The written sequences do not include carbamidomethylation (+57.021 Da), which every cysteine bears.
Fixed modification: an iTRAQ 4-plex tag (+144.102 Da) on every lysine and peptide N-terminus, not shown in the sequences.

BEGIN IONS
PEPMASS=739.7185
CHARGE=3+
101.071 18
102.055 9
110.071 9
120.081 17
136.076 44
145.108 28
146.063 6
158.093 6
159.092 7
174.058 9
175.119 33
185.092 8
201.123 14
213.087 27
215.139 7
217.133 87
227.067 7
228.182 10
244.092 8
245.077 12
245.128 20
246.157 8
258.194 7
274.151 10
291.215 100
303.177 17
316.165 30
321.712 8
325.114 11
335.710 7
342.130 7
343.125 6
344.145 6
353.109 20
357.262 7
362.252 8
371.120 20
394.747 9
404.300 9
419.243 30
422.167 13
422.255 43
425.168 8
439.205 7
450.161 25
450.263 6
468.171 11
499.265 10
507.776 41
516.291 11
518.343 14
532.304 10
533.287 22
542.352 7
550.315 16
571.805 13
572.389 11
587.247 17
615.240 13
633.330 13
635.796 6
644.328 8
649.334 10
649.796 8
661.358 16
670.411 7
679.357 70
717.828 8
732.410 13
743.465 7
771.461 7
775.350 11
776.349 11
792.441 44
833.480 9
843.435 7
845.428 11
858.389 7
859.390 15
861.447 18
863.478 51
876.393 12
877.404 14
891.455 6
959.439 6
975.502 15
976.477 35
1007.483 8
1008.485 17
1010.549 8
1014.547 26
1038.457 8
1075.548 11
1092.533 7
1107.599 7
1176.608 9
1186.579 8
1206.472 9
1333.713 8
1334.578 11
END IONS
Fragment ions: 175.119 (y_1 +R); 419.243 (y_3 +IM); 732.410 (y_6 +VVD); 861.447 (y_7 +E); 976.477 (y_8 +D); 1075.548 (y_9 +V); 542.352 (b_3 +RLQ); 670.411 (b_4 +Q); 335.710 (b_4++); 771.461 (b_5 +T); 450.263 (b_6++ +Q); 1014.547 (b_7 +N[+0.9840]); 507.776 (b_7++); 571.805 (b_8++ +Q); 158.093 (y_1-NH3); 843.435 (y_7-H2O); 1186.579 (y_10-NH3); 499.265 (b_7-NH3++); 743.465 (a_5); 101.071 (imm(Q)); 102.055 (imm(E)); 145.108 (tag ion)
Candidates, best first: {"RLQQTQN[+0.9840]QVDEVVDIMR": "secure"}
Modifications: deamidation on N7 | Elemental formula: C89[13C]3H157N28[15N]O32S | Error: -0.2 ppm | Matched intensity: 22% | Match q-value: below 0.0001 | Taxon: Mus musculus | Measured neutral mass: 2216.134 Da

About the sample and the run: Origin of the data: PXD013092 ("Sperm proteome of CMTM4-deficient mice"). organism=Mus musculus. Experimental condition: material: sperm; itraq mix: Cmtm4 knockout and wild type. Cleaved with trypsin. The measurements were made on Q Exactive.